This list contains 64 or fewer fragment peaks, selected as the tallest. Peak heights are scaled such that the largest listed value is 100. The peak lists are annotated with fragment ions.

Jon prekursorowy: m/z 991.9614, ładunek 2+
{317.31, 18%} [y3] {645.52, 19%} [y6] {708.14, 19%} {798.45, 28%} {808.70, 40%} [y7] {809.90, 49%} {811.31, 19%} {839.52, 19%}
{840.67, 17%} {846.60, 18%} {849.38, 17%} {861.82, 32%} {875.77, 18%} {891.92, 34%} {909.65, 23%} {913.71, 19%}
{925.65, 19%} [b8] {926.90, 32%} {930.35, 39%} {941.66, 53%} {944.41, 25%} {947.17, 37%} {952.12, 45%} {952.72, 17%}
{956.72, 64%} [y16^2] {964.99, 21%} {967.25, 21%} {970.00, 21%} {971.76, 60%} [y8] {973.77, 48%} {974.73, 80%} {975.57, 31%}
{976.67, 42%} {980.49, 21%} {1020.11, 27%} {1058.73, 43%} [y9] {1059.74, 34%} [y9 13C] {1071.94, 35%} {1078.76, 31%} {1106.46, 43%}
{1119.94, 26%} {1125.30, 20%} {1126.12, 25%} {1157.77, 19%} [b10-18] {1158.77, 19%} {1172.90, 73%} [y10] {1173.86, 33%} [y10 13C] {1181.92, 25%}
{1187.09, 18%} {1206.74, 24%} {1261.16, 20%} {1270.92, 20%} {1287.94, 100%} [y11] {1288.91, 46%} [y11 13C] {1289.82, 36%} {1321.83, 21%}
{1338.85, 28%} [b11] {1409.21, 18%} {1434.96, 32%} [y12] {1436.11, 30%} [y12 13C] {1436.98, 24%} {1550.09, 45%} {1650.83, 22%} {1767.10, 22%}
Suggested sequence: ASEFNFDNSYYTNLVAK
Estimated confidence: almost certain, 99%
Matched intensity: 32% | Backbone bonds with an ion: 9 of 16 | Observed mass: 1981.908 Da | Stretches of unproven order: S2-N5, T12-L14, V15-K17

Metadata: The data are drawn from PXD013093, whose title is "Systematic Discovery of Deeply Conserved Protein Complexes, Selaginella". The origin of the sample is Selaginella moellendorffii. Experimental condition: run type: fraction series; material: green tissue; extract: native protein extract, size exclusion chromatography; fraction: SEC fraction 40. Protein digestion was performed with trypsin. Mass spectrometer used: Orbitrap Fusion Lumos. MS2 resolution: low (0.5 m/z tolerance).